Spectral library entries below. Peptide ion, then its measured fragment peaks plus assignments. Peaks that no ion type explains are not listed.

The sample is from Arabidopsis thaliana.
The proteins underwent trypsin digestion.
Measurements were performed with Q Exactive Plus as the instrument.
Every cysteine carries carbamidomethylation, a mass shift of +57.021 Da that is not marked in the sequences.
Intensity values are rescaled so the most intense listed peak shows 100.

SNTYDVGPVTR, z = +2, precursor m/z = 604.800
136.076 → 47 (Y immonium)
175.118 → 31 (y1)
202.083 → 65 (b2)
285.119 → 25 (b3-H2O)
303.128 → 29 (b3)
472.287 → 22 (y4)
529.309 → 100 (y5)
596.286 → 13 (prec-NH3(2+))
628.378 → 59 (y6)
743.403 → 72 (y7)
906.463 → 42 (y8)
1007.514 → 24 (y9)
How sure: 99%

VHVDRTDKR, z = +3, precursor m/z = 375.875
84.081 → 12 (K-NH3 immonium)
110.072 → 56 (H immonium)
158.093 → 6 (y1-NH3)
175.119 → 44 (y1)
209.140 → 24 (a2)
237.135 → 45 (b2)
303.214 → 100 (y2)
338.199 → 13 (y5(2+))
342.853 → 87 (y8(3+))
373.183 → 6 (internal DRT)
387.197 → 6 (y6-NH3(2+))
395.712 → 13 (y6(2+))
436.735 → 10 (y7-NH3(2+))
445.247 → 74 (y7(2+))
488.211 → 6 (internal DRTD)
505.260 → 5 (y8-NH3(2+))
513.777 → 29 (y8(2+))
How sure: 99%

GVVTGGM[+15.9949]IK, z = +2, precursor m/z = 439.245
72.081 → 100 (V immonium)
74.061 → 11 (T immonium)
84.081 → 26 (K-NH3 immonium)
86.097 → 41 (L/I immonium)
129.102 → 73 (a2)
130.087 → 6 (y1-NH3)
147.113 → 12 (y1)
157.097 → 20 (b2)
521.273 → 20 (y5)
558.325 → 15 (y6-CH4SO)
622.322 → 25 (y6)
657.391 → 9 (y7-CH4SO)
721.393 → 8 (y7)
How sure: 99%